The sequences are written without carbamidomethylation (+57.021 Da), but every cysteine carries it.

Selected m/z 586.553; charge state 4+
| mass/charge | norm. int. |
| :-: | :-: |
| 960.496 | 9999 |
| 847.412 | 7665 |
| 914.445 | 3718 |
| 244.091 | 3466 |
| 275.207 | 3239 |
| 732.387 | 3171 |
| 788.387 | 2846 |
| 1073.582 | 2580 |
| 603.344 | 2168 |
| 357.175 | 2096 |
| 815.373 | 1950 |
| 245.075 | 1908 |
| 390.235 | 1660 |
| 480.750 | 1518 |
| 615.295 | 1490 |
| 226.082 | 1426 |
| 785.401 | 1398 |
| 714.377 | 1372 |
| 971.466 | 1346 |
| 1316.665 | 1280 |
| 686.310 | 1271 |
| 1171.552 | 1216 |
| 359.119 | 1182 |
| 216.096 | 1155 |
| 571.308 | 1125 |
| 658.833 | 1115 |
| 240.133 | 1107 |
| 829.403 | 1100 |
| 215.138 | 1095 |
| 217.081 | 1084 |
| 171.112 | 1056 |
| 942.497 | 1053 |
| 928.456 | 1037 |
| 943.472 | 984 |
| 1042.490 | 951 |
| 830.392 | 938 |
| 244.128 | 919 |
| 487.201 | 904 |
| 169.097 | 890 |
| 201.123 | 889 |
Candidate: VAEKIEDEINEILDENVDKK [confident]
Calculated monoisotopic mass: 2342.1853 Da; Cleavages seen: 11 of 19; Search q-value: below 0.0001; Precursor neutral mass: 2342.183 Da; Residues whose order the peaks leave open: V1-A2, E3-D7, N10-E11, N16-V17
Assignments:
m/z 960.496: y8
m/z 847.412: y7
m/z 914.445: b8
m/z 244.091: internal-NE
m/z 275.207: y2
m/z 732.387: y6
m/z 1073.582: y9
m/z 603.344: y5
m/z 357.175: internal-EIN
m/z 245.075: internal-ED
m/z 390.235: y3
m/z 480.750: y8++
m/z 226.082: internal-NE-H2O
m/z 785.401: b7
m/z 714.377: y6-H2O
m/z 1316.665: y11
m/z 359.119: internal-DEN
m/z 216.096: internal-NE-CO
m/z 658.833: y11++
m/z 829.403: y7-H2O
m/z 217.081: internal-ED-CO
m/z 171.112: b2
m/z 943.472: y8-NH3
m/z 830.392: y7-NH3
m/z 244.128: internal-DK
m/z 487.201: internal-IEDE

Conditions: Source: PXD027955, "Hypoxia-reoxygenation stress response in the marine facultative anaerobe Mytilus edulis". The sample derives from Mytilus edulis. Sample details: material: digestive gland mitochondria; extract: phosphoprotein enrichment; treatment: hypoxia-reoxygenation (10 min anoxia, 15 min reoxygenation). The protease used was trypsin. The data come from Q Exactive.